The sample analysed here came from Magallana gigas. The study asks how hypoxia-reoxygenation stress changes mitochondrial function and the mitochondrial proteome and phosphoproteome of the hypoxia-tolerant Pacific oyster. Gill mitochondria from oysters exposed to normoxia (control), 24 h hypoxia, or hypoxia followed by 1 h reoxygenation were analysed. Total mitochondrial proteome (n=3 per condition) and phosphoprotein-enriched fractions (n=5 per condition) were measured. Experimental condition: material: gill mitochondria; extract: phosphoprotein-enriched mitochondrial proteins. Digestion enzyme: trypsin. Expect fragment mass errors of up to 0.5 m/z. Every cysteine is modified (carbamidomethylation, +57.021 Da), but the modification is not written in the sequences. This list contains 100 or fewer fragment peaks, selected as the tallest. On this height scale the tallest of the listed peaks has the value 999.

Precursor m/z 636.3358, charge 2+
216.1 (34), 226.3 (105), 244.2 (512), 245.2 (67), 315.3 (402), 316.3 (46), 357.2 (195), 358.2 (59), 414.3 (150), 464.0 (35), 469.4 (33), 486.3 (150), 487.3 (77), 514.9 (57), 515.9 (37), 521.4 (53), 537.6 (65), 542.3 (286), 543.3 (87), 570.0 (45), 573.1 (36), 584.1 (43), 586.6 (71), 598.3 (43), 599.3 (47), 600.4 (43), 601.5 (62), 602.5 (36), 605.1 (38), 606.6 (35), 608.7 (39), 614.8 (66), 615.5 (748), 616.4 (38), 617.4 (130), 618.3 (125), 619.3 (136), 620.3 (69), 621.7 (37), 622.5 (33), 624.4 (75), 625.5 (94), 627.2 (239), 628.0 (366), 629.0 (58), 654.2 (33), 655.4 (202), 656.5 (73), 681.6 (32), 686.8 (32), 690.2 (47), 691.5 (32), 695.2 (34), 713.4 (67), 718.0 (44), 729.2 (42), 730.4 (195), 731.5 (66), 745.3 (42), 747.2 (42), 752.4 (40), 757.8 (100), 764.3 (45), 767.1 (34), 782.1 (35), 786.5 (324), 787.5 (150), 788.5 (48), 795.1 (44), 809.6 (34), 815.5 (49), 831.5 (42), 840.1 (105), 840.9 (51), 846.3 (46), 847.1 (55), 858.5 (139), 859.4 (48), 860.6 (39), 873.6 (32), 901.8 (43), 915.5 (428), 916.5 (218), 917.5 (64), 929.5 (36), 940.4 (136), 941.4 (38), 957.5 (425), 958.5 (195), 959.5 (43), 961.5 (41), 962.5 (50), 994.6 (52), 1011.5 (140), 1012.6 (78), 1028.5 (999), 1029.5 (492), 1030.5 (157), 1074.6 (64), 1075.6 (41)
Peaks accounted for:
ion	m/z
a2	216.1
y2-H2O	226.3
y2 or b2	244.2
y3	315.3
b3	357.2
b3 iso1	358.2
y4	414.3
b4	486.3
y5	542.3
y5 iso1	543.3
b5-H2O	599.3
b5	617.4
precursor-H2O++	627.2
y6	655.4
y6 iso1	656.5
b6-NH3	713.4
b6	730.4
b6 iso1	731.5
y7	786.5
y7 iso1	787.5
b7	858.5
b7 iso1	859.4
y8	915.5
y8 iso1	916.5
b8-NH3	940.4
b8-NH3 iso1	941.4
b8	957.5
b8 iso1	958.5
b9-NH3	1011.5
b9-NH3 iso1	1012.6
b9 or y9	1028.5
Best candidate: NELEMLQVAPK
Match probability: 99%
Formula: C55H94N14O18S; Theoretical neutral mass: 1270.6591 Da; Error: -1.6 ppm; Bonds covered: 6 of 10; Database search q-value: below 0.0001; Measured neutral mass: 1270.657 Da